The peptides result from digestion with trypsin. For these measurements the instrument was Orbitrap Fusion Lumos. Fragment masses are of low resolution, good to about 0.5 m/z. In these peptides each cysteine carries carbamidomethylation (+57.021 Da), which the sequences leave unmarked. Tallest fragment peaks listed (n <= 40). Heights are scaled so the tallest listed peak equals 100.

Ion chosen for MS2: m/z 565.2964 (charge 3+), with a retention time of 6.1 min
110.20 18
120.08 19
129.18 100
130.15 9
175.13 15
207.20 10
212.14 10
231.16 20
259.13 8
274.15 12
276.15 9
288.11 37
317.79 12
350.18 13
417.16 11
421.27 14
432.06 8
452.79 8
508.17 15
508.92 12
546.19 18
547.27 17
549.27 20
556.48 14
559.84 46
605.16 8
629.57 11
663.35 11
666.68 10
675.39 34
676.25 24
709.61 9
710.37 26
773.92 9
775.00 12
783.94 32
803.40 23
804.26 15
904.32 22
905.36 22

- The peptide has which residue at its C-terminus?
  R, arginine.

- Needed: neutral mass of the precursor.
  1692.867 Da. Working: subtract the proton mass 1.00728 from the m/z, then multiply by 3.

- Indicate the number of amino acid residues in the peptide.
  The peptide is 14 residues long.

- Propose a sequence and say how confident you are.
  KFSDAIQTKEEEIR, confident, 99%

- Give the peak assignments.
  175.13 = y_1 +R, 288.11 = y_2 +I, 417.16 = y_3 +E, 546.19 = y_4 +E, 675.39 = y_5 +E, 803.40 = y_6 +K, 904.32 = y_7 +T, 452.79 = y_7(2+), 666.68 = y_11(2+), 276.15 = b_2 +KF, 549.27 = b_5 +SDA, 259.13 = b_2-17, 120.08 = F immonium, 804.26 = y_6 isotope

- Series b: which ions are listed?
  b2 and b5.

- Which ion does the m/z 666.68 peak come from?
  Ion: y_11(2+). m/z: 666.68. Corresponds to the last 11 residues (DAIQTKEEEIR), charge 2+.

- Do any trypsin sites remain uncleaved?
  The enzyme failed to cut after K1 and K9, giving a count of 2.